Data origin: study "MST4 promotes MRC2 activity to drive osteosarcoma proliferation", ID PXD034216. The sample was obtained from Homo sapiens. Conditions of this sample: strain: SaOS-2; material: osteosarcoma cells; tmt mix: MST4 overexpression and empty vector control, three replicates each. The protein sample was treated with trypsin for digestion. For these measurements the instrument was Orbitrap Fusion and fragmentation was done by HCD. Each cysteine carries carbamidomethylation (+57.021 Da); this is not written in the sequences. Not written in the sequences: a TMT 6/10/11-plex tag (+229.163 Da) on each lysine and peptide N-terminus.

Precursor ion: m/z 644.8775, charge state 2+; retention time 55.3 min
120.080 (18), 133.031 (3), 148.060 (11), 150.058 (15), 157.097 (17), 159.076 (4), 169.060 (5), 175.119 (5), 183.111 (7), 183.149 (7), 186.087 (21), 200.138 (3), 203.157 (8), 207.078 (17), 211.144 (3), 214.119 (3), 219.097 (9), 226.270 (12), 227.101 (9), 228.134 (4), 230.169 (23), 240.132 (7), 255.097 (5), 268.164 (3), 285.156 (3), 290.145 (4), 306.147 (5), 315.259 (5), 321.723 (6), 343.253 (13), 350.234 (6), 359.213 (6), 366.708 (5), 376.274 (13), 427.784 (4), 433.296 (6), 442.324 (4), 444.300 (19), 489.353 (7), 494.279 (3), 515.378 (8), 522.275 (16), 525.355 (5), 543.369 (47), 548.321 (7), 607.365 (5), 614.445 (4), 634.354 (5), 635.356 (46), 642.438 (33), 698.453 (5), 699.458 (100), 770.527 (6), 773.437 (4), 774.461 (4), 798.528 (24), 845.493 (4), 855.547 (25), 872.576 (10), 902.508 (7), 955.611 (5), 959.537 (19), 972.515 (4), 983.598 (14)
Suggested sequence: ITVVGVGQVGM 0.99
Chemical formula: C54[13C]4H102N13[15N]O16S
Error: -1.5 ppm
Share of listed intensity explained: 57%
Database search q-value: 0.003
Taxon: Homo sapiens
Observed mass: 1287.740 Da
Peptide ends: one end was not made by the enzyme
Order not shown by the fragments: none
Labelled peaks: 150.058 is y1, 157.097 is int(VG), 186.087 is int(GQ), 200.138 is int(QV-28), 207.078 is y2, 214.119 is int(GVG), 228.134 is int(QV), 230.169 is tag ion, 285.156 is int(VGQ), 306.147 is y3, 315.259 is a1, 343.253 is b1, 444.300 is b2, 515.378 is a3, 525.355 is b3-18, 543.369 is b3, 614.445 is a4, 642.438 is b4, 699.458 is b5, 770.527 is a6, 798.528 is b6, 855.547 is b7, 955.611 is a8, 983.598 is b8